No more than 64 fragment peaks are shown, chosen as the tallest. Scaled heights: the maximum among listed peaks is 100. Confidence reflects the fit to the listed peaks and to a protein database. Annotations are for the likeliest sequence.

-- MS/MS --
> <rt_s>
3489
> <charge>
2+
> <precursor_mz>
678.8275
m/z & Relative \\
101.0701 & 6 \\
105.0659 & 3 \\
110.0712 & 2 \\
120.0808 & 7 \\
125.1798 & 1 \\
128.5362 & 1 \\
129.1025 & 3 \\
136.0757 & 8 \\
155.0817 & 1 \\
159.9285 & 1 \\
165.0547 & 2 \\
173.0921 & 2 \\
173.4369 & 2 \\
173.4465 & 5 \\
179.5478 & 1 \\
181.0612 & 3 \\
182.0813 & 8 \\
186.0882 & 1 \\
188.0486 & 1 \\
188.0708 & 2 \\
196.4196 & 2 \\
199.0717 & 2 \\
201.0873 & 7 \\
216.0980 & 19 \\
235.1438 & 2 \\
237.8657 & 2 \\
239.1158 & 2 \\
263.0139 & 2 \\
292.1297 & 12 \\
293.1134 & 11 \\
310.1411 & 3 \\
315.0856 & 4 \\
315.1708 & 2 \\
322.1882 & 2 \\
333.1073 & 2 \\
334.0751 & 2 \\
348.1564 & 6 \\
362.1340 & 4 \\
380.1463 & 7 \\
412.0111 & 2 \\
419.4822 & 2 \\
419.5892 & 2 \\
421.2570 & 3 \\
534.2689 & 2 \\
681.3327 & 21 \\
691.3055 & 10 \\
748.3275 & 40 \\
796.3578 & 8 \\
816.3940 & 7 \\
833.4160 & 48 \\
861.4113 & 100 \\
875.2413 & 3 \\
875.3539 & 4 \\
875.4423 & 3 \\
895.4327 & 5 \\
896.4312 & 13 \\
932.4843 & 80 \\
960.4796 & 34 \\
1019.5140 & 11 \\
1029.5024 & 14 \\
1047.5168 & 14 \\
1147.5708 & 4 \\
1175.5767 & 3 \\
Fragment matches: 101.0701 [immonium Q], 120.0808 [immonium F], 136.0757 [immonium Y], 182.0813 [y1], 216.0980 [int(SQ)], 292.1297 [y2-H2O], 293.1134 [y2-NH3], 310.1411 [y2], 380.1463 [y3-NH3], 691.3055 [b5], 748.3275 [b6], 833.4160 [a7], 861.4113 [b7], 932.4843 [a8], 960.4796 [b8], 1019.5140 [a9], 1029.5024 [b9-H2O], 1047.5168 [b9], 1147.5708 [a10], 1175.5767 [b10]
Candidates:
1. REFEEGLVSQY (almost certain)
PTMs: none
Molecular formula: C60H89N15O21
Calculated mass: 1355.6357 Da
Intensity explained: 74%
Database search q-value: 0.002
Taxon: Homo sapiens
Measured neutral mass: 1355.640 Da
Stretches of unproven order: R1-E5

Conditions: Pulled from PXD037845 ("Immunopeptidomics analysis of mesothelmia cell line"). The specimen is from Homo sapiens. Keep in mind that nobody digested this sample with a protease before measuring it. MS instrument: Orbitrap Fusion.